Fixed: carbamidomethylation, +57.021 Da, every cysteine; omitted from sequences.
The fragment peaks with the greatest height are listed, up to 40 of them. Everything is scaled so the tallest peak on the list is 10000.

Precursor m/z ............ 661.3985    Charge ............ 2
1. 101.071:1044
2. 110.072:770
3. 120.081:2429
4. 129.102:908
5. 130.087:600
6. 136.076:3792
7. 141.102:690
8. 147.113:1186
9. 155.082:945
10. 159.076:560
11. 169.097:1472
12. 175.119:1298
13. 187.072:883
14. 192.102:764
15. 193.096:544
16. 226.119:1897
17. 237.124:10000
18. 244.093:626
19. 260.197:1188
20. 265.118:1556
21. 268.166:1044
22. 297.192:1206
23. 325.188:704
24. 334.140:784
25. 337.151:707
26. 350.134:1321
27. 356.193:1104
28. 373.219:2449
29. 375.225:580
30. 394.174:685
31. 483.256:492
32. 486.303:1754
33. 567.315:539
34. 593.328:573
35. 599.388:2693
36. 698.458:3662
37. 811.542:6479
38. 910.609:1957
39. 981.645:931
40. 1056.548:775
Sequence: GEGPAVLVLLPTR (high)
PTMs: none | Matched intensity: 45% | Cleavages seen: 10 of 12 | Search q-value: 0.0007 | Order taken from the database: G1-E2, P11-T12
Fragment assignments: a(2) = 159.076 | y(1) = 175.119 | b(2) = 187.072 | int. GPA = 226.119 | b(3) = 244.093 | int. PAV = 268.166 | int. GPAV = 325.188 | y(3)-NH3 = 356.193 | y(3) = 373.219 | b(5)-H2O = 394.174 | y(4) = 486.303 | y(5) = 599.388 | y(6) = 698.458 | y(7) = 811.542 | y(8) = 910.609 | y(9) = 981.645

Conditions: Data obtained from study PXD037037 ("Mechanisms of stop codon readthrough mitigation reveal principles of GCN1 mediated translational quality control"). The study covers Caenorhabditis elegans and Homo sapiens. Enzyme: trypsin. How were the spectra acquired? On Q Exactive HF, using HCD.